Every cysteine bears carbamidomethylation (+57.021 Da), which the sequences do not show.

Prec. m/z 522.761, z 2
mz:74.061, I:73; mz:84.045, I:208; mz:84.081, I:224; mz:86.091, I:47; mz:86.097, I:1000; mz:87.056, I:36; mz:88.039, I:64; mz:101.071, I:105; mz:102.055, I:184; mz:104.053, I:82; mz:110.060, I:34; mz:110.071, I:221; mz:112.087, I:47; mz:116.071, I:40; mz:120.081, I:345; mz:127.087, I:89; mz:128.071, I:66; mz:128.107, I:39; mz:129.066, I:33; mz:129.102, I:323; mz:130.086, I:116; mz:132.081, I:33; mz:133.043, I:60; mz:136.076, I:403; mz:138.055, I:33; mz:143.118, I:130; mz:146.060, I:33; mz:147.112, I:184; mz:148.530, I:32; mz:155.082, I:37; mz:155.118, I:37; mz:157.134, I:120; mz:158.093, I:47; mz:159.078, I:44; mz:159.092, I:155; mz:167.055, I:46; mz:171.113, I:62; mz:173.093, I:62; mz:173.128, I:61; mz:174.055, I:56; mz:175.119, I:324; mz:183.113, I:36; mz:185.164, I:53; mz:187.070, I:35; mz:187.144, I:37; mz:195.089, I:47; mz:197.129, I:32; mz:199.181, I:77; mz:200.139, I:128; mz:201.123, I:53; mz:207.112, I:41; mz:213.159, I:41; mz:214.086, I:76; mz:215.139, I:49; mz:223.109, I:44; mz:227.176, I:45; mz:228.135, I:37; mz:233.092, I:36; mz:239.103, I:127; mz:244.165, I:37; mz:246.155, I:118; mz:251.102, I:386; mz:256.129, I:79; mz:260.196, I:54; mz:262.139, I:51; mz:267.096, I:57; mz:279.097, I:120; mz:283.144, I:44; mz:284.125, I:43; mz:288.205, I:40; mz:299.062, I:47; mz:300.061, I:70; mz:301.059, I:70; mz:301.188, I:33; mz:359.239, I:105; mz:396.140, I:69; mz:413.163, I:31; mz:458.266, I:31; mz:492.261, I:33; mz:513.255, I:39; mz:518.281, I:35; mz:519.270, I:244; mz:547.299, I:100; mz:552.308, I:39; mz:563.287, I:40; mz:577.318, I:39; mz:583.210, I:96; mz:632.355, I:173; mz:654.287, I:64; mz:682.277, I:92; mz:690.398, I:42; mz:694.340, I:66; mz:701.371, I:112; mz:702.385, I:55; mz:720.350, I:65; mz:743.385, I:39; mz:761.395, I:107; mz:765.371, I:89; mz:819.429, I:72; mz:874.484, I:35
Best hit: (+26)-QEELCLAR
Certainty: 0.85
Lower-ranked matches: another sequence or form (prob. 0.15)
Mods: an acetaldehyde adduct on the N-terminus
Theoretical neutral mass: 1043.5070 Da
Explained intensity: 33%
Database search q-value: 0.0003
Protein match: Retinol-binding protein 4 (RBP4, P02753)
Location: 174-181
Measured neutral mass: 1043.507 Da
Marked peaks: 84.045 = immonium E-H2O, 86.097 = immonium L/I, 101.071 = immonium Q, 102.055 = immonium E, 112.087 = immonium R-NH3, 127.087 = a1, 133.043 = immonium C(cam), 155.082 = b1, 158.093 = y1-NH3, 175.119 = y1, 246.155 = y2, 256.129 = a2, 267.096 = b2-NH3, 284.125 = b2, 359.239 = y3, 396.140 = b3-NH3, 413.163 = b3, 519.270 = y4, 632.355 = y5, 743.385 = y6-H2O, 761.395 = y6

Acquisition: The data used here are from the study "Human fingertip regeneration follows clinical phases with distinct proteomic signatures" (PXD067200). The sample was obtained from Homo sapiens. The sample: material: wound fluid; clinical group: fingertip amputation wound; treatment: silicone finger cap. Protease used: trypsin. For these measurements the instrument was Q Exactive HF.